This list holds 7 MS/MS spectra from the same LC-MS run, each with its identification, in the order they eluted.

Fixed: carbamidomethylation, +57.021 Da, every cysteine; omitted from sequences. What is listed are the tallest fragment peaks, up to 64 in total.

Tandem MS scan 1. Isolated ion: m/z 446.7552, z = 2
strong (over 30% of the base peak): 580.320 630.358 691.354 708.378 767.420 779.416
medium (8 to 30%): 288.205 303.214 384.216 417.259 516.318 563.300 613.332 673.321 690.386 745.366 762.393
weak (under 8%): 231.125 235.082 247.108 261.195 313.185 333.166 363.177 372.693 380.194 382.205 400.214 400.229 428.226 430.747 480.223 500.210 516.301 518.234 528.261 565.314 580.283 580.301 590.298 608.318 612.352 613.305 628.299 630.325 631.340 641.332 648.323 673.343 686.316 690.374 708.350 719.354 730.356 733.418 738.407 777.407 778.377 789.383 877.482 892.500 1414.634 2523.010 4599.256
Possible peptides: {"LAQYNKR": 0.90}
Mods: none
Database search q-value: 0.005
Matched peaks: 303.214 y2 | 313.185 b3 | 400.229 y3-NH3 | 417.259 y3 | 563.300 y4-NH3 | 580.320 y4 | 590.298 b5 | 691.354 y5-NH3 | 708.378 y5 | 762.393 y6-NH3 | 779.416 y6 | 892.500 precursor

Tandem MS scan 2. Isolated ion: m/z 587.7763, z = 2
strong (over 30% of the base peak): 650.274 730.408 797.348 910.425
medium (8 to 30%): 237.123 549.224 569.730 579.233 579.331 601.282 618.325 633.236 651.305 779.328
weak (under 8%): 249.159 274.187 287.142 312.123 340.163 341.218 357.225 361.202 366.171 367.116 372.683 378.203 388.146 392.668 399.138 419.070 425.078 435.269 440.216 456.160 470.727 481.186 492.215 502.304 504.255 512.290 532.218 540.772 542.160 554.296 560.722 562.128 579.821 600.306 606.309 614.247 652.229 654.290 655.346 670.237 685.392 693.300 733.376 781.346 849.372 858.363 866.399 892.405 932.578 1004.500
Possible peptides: {"TYIFTGSDDR": 0.90}
Mods: none
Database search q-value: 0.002
Matched peaks: 237.123 a2 | 378.203 b3 | 388.146 y3-NH3 | 492.215 y4 | 549.224 y5 | 633.236 y6-NH3 | 650.274 y6 | 779.328 y7-H2O | 797.348 y7 | 892.405 y8-H2O | 910.425 y8

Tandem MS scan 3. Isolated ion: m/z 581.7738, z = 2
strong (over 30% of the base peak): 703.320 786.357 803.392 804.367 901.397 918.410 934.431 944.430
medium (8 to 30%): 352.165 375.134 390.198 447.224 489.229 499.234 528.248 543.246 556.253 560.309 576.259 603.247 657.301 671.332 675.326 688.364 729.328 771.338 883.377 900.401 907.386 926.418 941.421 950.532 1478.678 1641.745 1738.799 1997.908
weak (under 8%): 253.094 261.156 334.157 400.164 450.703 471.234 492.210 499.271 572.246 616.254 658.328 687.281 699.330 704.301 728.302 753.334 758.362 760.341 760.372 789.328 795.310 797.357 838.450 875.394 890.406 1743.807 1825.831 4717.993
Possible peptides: {"DLMDQLGEGGK": 0.99}
Mods: none
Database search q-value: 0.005
Matched peaks: 261.156 y3 | 375.134 int(MDQ) | 390.198 y4 | 447.224 y5 | 560.309 y6 | 603.247 b5 | 671.332 y7-NH3 | 688.364 y7 | 786.357 y8-NH3 | 803.392 y8 | 934.431 y9

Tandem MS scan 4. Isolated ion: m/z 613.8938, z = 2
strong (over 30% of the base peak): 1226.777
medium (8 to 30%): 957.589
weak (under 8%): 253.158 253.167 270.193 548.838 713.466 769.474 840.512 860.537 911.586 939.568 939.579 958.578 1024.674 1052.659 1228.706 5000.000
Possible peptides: {"IRPFVVGAVLR": 0.99}
Mods: none
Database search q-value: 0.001
Matched peaks: 253.167 b2-NH3 | 270.193 b2 | 548.838 y10-NH3 2+ | 713.466 y7 | 769.474 b7 | 840.512 b8 | 860.537 y8 | 911.586 a9 | 939.579 b9 | 957.589 y9 | 1024.674 a10 | 1052.659 b10 | 1226.777 precursor

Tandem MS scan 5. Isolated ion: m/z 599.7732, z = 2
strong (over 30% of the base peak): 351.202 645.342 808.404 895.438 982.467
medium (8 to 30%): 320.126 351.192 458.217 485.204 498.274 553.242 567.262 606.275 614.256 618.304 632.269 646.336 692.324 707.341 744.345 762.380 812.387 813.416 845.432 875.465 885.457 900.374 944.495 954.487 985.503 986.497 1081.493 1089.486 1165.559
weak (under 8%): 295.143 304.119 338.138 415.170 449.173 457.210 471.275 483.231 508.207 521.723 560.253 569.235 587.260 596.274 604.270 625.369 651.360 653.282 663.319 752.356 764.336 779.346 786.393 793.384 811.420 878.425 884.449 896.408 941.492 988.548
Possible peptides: {"SESSYFFFGK": 0.95}
Mods: none
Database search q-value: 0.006
Matched peaks: 304.119 b3 | 320.126 int(SSY-H2O) | 338.138 int(SSY) | 351.202 y3 | 483.231 y8-NH3 2+ | 485.204 int(SSYF) | 498.274 y4 | 645.342 y5 | 808.404 y6 | 895.438 y7 | 982.467 y8

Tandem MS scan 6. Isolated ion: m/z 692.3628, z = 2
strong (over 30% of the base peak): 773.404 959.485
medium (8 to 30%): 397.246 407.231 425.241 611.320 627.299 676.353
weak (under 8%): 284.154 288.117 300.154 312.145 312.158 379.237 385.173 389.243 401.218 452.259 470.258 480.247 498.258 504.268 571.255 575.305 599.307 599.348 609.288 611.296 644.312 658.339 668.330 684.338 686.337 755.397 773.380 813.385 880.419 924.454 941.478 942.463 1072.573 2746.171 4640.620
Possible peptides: {"[Gln->pyro-Glu]-QVTIWPTADLEK": 0.99}
Mods: cyclisation to pyroglutamate on the N-terminus
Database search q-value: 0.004
Matched peaks: 288.117 int(TAD) | 312.158 b3 | 385.173 int(PTAD) | 389.243 y3 | 397.246 a4 | 401.218 int(TIW) | 407.231 b4-H2O | 425.241 b4 | 480.247 y8 2+ | 498.258 int(PTADL) | 504.268 y4 | 575.305 y5 | 611.320 b5 | 627.299 int(PTADLE) | 658.339 y6-H2O | 676.353 y6 | 755.397 y7-H2O | 773.404 y7 | 941.478 y8-H2O | 942.463 y8-NH3 | 959.485 y8 | 1072.573 y9

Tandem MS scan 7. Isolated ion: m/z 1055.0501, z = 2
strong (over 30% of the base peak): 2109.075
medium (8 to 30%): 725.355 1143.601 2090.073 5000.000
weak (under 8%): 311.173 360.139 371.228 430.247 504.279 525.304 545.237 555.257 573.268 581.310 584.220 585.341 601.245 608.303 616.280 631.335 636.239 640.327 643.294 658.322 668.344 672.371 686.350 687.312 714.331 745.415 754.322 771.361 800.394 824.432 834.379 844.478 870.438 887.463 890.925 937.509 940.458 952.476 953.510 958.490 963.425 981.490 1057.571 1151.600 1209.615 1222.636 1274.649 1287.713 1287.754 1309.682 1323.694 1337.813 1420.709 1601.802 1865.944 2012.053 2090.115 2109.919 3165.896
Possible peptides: {"FPNVDINPFLATTADAFQK": 0.85}
Mods: none
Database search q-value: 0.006
Matched peaks: 555.257 b5-H2O | 573.268 b5 | 608.303 y5 | 668.344 b6-H2O | 686.350 b6 | 800.394 b7 | 952.476 y9 | 981.490 y18 2+ | 1309.682 y12 | 2109.075 precursor

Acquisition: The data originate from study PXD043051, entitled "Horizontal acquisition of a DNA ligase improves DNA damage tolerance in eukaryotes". Sample from Adineta vaga. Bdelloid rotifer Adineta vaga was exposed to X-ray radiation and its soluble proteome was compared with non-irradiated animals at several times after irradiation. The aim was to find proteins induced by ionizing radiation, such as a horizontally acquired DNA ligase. Digestion of the proteins employed trypsin. MS instrument: timsTOF Pro.